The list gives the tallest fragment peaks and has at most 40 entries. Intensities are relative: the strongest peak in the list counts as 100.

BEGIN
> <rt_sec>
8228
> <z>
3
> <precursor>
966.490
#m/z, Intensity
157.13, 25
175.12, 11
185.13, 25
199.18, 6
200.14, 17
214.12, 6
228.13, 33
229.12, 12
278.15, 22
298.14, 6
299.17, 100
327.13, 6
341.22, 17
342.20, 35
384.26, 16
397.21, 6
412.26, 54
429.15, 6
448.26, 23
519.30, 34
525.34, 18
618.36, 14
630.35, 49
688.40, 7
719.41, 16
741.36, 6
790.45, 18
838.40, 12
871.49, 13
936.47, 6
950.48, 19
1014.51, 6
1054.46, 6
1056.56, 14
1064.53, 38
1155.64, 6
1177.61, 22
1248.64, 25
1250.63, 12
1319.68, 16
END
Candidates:
* AINILYDGTASTMNLAALNC(cam)ATVAGIMK: confident
Chemical formula: C124H209N33O40S3; Calculated mass: 2896.4497 Da; Explained intensity: 71%; Bond coverage: 16 of 27; Taxon: Ruegeria pomeroyi; Measured neutral mass: 2896.448 Da; Order not fixed by the main ion series: A1-I2, D7-L15, G25-I26, M27-K28
Marked peaks: a2 (157.13) | b2 (185.13) | internal IN-CO (200.14) | internal IN (228.13) | y2 (278.15) | b3 (299.17) | internal INI (341.22) | a4 (384.26) | b4 (412.26) | y4 (448.26) | y5 (519.30) | b5 (525.34) | y6 (618.36) | b6 (688.40) | y7 (719.41) | y8 (790.45) | y9 (950.48) | y10 (1064.53) | y11 (1177.61) | y12 (1248.64) | y13 (1319.68)

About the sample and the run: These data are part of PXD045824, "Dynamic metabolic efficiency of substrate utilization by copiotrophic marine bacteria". The study covers Alteromonas macleodii and Ruegeria pomeroyi DSS-3. Sample details: strain: DSS-3; material: cells; medium: acetate. The proteins underwent trypsin digestion. Spectrometer: Orbitrap Fusion.